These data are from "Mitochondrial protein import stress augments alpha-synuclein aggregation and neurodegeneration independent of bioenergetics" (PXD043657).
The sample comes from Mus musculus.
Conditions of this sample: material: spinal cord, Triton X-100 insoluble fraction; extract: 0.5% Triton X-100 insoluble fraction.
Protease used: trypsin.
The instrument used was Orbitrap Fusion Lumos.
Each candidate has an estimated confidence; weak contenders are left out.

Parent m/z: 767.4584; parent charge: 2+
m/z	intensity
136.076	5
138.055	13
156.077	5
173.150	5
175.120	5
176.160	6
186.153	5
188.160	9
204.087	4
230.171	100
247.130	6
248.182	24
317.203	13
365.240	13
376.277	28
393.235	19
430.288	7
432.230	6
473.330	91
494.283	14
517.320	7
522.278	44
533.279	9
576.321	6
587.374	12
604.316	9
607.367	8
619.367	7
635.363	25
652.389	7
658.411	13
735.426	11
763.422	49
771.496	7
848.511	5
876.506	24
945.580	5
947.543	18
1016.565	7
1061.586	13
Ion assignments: 376.277 y(1)+ +K[TMT6plex] | 473.330 y(2)+ +P | 587.374 y(3)+ +N | 658.411 y(4)+ +A | 771.496 y(5)+ +L | 393.235 b(1)+ +[TMT6plex]-Y | 522.278 b(2)+ +E | 635.363 b(3)+ +L | 763.422 b(4)+ +Q | 876.506 b(5)+ +L | 947.543 b(6)+ +A | 1061.586 b(7)+ +N | 365.240 a(1)+ | 494.283 a(2)+ | 607.367 a(3)+ | 735.426 a(4)+ | 848.511 a(5)+ | 136.076 immonium Y | 230.171 intact tag
Candidate: [TMT6plex]-YELQLANPK[TMT6plex]
Assignment confidence: 0.99
Also possible: none
Formula: C65[13C]8H118N14[15N]2O19; Precursor error: +3.5 ppm; Share of listed intensity explained: 75%; Bond coverage: 8 of 8; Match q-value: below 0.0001; Protein's organism: Mus musculus